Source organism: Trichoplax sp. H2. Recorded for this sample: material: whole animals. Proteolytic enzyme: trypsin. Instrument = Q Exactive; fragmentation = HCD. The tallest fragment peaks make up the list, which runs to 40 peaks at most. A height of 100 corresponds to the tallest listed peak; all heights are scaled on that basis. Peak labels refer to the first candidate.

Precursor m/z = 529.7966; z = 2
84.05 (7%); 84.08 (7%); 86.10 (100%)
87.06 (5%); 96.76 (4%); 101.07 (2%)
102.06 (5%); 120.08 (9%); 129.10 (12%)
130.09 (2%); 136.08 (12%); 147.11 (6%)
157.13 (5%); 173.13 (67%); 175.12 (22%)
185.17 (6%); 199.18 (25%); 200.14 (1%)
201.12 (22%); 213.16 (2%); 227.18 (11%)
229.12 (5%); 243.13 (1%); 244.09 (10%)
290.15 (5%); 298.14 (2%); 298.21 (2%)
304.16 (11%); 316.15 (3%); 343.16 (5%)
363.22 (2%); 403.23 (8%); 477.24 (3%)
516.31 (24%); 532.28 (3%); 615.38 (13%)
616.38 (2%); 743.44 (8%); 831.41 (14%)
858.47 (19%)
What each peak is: y1 +R = 175.12; y2 +D = 290.15; y3 +L = 403.23; y4 +L = 516.31; y5 +V = 615.38; y6 +Q = 743.44; y7 +D = 858.47; b2 +SL = 201.12; b3 +D = 316.15; y6-H2O²⁺ = 363.22; b3-H2O = 298.14; a2 = 173.13; int VL-CO = 185.17; int LL-CO = 199.18; int VL = 213.16; int LL = 227.18; int LD = 229.12; int DQ = 244.09; int DQV = 343.16; immonium Q-NH3 = 84.05; immonium L/I = 86.10; immonium Q = 101.07
Leading candidate: SLDQVLLDR (firm, 99%)
Modifications: none | Theoretical neutral mass: 1057.5768 Da | Precursor mass error: +1.8 ppm | Matched intensity: 78% | Backbone bonds with an ion: 7 of 8 | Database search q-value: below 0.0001 | Order not fixed by the main ion series: S1-L2